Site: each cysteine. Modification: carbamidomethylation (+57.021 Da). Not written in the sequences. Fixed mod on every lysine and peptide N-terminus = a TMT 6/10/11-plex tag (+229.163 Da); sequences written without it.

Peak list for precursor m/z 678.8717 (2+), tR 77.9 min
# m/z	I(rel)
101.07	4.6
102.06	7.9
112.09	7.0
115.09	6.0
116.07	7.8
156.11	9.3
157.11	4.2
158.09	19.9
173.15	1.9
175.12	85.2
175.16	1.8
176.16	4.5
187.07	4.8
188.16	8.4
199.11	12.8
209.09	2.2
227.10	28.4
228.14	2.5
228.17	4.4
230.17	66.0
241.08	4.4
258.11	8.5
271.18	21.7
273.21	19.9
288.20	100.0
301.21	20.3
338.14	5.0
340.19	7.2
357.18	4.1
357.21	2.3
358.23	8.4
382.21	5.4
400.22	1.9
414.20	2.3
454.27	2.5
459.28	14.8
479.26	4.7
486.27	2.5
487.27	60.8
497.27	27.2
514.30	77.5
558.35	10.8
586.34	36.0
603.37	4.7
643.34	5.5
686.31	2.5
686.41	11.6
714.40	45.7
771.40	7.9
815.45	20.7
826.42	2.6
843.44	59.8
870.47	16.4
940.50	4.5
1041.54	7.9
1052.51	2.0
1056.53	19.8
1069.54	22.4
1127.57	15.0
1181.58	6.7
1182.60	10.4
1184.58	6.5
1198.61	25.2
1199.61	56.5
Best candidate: AGEVQEPELR
Match confidence: 0.99
Explained intensity: 82% | Bonds covered: 9 of 9 | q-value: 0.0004 | Order not shown by the fragments: none
Fragment matches: immonium Q (101.07), immonium E (102.06), immonium R-NH3 (112.09), y1-H2O (157.11), y1-NH3 (158.09), y1 (175.12), int(GE) (187.07), int(EP-CO) (199.11), int(EP-H2O) (209.09), int(EP) (227.10), int(VQ) (228.14), cleaved tag (230.17), int(QE) (258.11), y2-NH3 (271.18), a1 (273.21), y2 (288.20), b1 (301.21), int(PEL) (340.19), int(EVQ) (357.18), b2 (358.23), y3-NH3 (400.22), int(GEVQ) (414.20), a3 (459.28), b3 (487.27), y4-NH3 (497.27), y4 (514.30), a4 (558.35), b4 (586.34), y5 (643.34), a5 (686.41), b5 (714.40), y6 (771.40), a6 (815.45), b6-NH3 (826.42), b6 (843.44), y7 (870.47), b7 (940.50), a8 (1041.54), b8-NH3 (1052.51), y9 (1056.53), b8 (1069.54)

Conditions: Cleavage enzyme: trypsin. Mass spectrometer: Q Exactive HF.